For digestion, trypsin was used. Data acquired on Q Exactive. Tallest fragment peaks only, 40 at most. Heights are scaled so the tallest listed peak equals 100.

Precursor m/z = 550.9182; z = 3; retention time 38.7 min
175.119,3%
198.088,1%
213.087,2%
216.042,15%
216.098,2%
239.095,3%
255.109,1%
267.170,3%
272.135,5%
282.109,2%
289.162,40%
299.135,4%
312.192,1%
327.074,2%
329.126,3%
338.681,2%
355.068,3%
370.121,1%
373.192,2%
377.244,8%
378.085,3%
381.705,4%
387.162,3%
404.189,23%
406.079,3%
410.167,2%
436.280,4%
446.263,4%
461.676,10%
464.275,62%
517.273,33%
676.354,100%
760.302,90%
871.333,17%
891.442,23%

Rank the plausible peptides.
#1 (+229.16)-FSPDSQY(+79.97)IDNR | 0.99

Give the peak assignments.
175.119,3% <y1>
198.088,1% <int. SQ-H2O>
213.087,2% <int. PD>
216.042,15% <imm. Y(ph)>
216.098,2% <int. SQ>
239.095,3% <n/a>
255.109,1% <n/a>
267.170,3% <n/a>
272.135,5% <y2-NH3>
282.109,2% <n/a>
289.162,40% <y2>
299.135,4% <n/a>
312.192,1% <n/a>
327.074,2% <n/a>
329.126,3% <n/a>
338.681,2% <n/a>
355.068,3% <n/a>
370.121,1% <n/a>
373.192,2% <n/a>
377.244,8% <b1>
378.085,3% <n/a>
381.705,4% <n/a>
387.162,3% <y3-NH3>
404.189,23% <y3>
406.079,3% <n/a>
410.167,2% <n/a>
436.280,4% <a2>
446.263,4% <b2-H2O>
461.676,10% <n/a>
464.275,62% <b2>
517.273,33% <y4>
676.354,100% <b4>
760.302,90% <y5>
871.333,17% <y6-NH3>
891.442,23% <b6>